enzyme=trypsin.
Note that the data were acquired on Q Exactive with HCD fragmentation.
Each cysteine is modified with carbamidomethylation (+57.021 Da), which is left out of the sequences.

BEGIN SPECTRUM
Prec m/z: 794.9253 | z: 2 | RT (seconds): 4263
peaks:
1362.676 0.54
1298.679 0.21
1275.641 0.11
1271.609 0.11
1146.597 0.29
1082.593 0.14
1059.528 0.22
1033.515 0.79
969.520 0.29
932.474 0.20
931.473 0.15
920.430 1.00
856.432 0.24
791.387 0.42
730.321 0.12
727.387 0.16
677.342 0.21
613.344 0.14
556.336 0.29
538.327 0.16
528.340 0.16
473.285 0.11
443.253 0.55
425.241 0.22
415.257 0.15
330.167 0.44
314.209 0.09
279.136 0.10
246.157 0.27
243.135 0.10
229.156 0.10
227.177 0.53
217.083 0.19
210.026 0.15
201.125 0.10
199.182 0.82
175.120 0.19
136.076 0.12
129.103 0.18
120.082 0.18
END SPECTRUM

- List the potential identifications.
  {"IISELIENGM(+15.99)NIAR": "firm"}

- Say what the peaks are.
    920.430 y8
  199.182 a2
  1033.515 y9
  443.253 b4
  1362.676 y12
  227.177 b2
  330.167 internal ISE
  791.387 y7
  556.336 b5
  1146.597 y10
  969.520 y9-CH4SO
  246.157 y2
  856.432 y8-CH4SO
  425.241 b4-H2O
  1298.679 y12-CH4SO
  677.342 y6
  217.083 internal SE
  175.120 y1
  528.340 a5
  538.327 b5-H2O
  727.387 y7-CH4SO
  415.257 a4
  613.344 y6-CH4SO
  1082.593 y10-CH4SO
  1275.641 y11
  473.285 y4
  201.125 internal IS
  243.135 internal EL
  314.209 b3

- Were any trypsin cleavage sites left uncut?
  It has none.

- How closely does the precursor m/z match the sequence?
  Taking 794.9218 as the calculated m/z, the error equals +4.4 ppm.